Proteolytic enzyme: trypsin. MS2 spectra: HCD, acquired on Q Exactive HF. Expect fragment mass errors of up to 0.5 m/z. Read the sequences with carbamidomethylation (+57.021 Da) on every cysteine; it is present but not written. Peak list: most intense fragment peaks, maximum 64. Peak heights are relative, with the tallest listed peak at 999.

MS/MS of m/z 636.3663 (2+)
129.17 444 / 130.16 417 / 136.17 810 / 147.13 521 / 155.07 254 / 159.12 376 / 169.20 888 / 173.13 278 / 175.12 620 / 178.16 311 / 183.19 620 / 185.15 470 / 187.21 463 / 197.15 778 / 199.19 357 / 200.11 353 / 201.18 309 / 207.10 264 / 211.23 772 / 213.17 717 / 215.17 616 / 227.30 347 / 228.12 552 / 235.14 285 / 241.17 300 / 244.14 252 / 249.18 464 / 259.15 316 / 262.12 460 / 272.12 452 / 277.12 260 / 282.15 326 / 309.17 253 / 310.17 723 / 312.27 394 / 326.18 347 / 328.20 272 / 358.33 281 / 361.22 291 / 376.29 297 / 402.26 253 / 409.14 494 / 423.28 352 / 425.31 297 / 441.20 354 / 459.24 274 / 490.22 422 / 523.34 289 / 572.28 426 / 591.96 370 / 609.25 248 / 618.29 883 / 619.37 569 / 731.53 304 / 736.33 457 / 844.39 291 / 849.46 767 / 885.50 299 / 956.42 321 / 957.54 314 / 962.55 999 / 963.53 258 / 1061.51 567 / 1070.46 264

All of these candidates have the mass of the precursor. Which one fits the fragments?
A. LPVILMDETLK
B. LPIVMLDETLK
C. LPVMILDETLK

A

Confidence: 0.99
Peak assignments: 962.55 = y_8; 211.23 = b_2; 849.46 = y_7; 310.17 = b_3; 183.19 = a_2; 1061.51 = y_9; 147.13 = y_1; 736.33 = y_6; 490.22 = y_4; 423.28 = b_4; 282.15 = a_3; 425.31 = y_7²⁺; 361.22 = y_3; 963.53 = y_8 13C